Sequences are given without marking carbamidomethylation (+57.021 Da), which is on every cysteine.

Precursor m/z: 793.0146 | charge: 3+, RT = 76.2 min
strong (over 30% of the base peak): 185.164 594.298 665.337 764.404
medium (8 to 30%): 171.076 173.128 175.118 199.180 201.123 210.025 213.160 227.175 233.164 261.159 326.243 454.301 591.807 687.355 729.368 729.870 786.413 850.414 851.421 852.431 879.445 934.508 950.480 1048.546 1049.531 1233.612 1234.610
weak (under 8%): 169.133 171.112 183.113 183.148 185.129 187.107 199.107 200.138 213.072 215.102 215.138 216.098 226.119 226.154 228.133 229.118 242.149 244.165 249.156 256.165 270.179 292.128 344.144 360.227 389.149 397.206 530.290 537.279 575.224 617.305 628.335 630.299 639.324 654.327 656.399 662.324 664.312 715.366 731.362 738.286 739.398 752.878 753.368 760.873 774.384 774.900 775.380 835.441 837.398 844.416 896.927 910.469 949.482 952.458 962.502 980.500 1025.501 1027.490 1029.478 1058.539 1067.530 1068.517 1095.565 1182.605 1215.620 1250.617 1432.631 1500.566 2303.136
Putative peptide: AGMEWYQTCSNN(deam)GLVAGFQSR (high, 85%) / AGMEWYQTCSN(deam)NGLVAGFQSR (very low, 10%)
These differ only in where the modification sits.
PTMs: deamidation on N12
Molecular formula: C101H149N29O34S2
Calculated monoisotopic mass: 2376.0263 Da
Bond coverage: 12 of 20
Taxon: Homo sapiens
Observed mass: 2376.022 Da
Marked peaks, taking the likeliest candidate:
- y1, 175.118
- VAG internal, 228.133
- GLV internal, 270.179
- b4, 389.149
- y4, 537.279
- b5, 575.224
- y5, 594.298
- y12-NH3 2+, 617.305
- y6, 665.337
- b6, 738.286
- y7, 764.404
- y9, 934.508
- y10, 1049.531
- y12, 1250.617
- b13, 1500.566

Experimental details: This one is from Homo sapiens. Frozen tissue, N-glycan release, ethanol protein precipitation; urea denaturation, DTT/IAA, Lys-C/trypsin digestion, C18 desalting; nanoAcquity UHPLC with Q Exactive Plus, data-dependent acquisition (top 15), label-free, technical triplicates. The digesting enzyme was trypsin. Spectra were acquired by HCD fragmentation.